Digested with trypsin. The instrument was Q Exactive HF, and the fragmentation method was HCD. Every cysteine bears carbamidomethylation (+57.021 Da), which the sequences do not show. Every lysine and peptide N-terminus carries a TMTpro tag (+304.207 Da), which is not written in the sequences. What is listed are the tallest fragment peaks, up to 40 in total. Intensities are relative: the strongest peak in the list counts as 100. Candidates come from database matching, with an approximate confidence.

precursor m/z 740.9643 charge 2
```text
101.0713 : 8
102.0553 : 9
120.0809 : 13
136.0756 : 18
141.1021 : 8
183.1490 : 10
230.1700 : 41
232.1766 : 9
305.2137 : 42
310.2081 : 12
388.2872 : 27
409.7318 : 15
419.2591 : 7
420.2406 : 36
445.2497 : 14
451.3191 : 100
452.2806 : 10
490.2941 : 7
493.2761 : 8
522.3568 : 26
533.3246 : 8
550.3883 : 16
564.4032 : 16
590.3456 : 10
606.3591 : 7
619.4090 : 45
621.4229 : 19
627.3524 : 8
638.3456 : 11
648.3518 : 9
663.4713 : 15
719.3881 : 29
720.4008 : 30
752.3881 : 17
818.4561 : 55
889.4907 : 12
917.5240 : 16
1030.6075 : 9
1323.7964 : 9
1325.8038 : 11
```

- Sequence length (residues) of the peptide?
  It contains 8 residues.

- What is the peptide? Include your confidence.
  DLGLDVIK [99%]

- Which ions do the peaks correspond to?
  y1 at 451.32, y2 at 564.40, y3 at 663.47, b1 at 420.24, b2 at 533.32, b3 at 590.35, b5 at 818.46, b6 at 917.52, b7 at 1030.61, intact tag at 305.21
Probably mixed in: DVEAVAAGGGVQAAVAVK, charge 3, m/z 740.77; its peaks: y2 at 550.39, y3 at 621.42, b3 at 648.35, b4 at 719.39, b6 at 889.49